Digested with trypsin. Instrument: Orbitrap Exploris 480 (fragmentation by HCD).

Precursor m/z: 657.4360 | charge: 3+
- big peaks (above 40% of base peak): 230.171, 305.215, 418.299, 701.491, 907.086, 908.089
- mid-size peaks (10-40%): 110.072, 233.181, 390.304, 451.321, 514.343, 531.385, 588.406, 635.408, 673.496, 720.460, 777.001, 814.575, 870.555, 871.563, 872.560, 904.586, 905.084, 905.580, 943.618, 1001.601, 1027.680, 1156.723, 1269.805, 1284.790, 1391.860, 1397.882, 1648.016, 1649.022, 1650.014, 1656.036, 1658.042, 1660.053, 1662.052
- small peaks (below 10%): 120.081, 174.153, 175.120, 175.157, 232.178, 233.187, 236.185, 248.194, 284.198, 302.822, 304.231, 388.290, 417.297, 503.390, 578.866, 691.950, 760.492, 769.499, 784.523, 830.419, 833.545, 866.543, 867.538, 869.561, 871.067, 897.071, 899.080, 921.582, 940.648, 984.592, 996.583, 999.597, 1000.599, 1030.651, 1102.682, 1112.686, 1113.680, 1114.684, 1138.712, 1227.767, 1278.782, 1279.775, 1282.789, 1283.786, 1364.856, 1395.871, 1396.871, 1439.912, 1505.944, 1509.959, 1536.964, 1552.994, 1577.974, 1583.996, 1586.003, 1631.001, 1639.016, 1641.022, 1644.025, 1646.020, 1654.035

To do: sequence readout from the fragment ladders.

Neutral mass 1969.286 Da (precursor m/z 657.4360, 3+).

The y-ion series, read from the C-terminus, with a start of 19.018 (water plus a proton):
y1 451.321: +432.303 = K(+304.21)
y3 940.648: +489.327 = a gap (could be G + K(+304.21), in either order)
y4 1027.680: +87.032 = S
y5 1156.723: +129.043 = E
y6 1269.805: +113.082 = L/I
y8 1439.912: +170.107 = a gap (could be A + V, or G + L/I, in either order)
y9 1552.994: +113.082 = L/I
From the last y ion to the whole peptide (MH+): 417.30 = L/I with the terminal +304.21

b series from the N-terminal end, starting value H+ (1.007):
b1 418.299: +417.292 = L/I with the terminal +304.21
b2 531.385: +113.086 = L/I
b3 588.406: +57.021 = G
b4 701.491: +113.085 = L/I
b5 814.575: +113.084 = L/I
b6 943.618: +129.043 = E
b7 1030.651: +87.033 = S
Going from the last b ion to the whole peptide (MH+ minus water): 921.63 = a gap that this step does not resolve

These steps get as far as (tmtpro)-LLGLLES[gap 489.327]K(tmtpro), leaving the gaps open. I and L are not distinguished.

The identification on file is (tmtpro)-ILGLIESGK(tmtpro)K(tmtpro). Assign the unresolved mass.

Gap 489.327 -> GK(tmtpro) (489.324)
Its calculated mass is 1969.276 Da, and the precursor gives 1969.286.

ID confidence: 0.99
Assigned peaks: int LGL 284.198, whole tag 305.215, a1 390.304, b1 418.299, y1 451.321, a2 503.390, y4^2+ 514.343, b2 531.385, y5^2+ 578.866, b3 588.406, y6^2+ 635.408, a4 673.496, y7^2+ 691.950, b4 701.491, y8^2+ 720.460, b9^2+ 760.492, y9^2+ 777.001, b5 814.575, y3 940.648, b6 943.618, y4 1027.680, b7 1030.651, y5-18 1138.712, y5 1156.723, y6 1269.805, y8 1439.912, y9 1552.994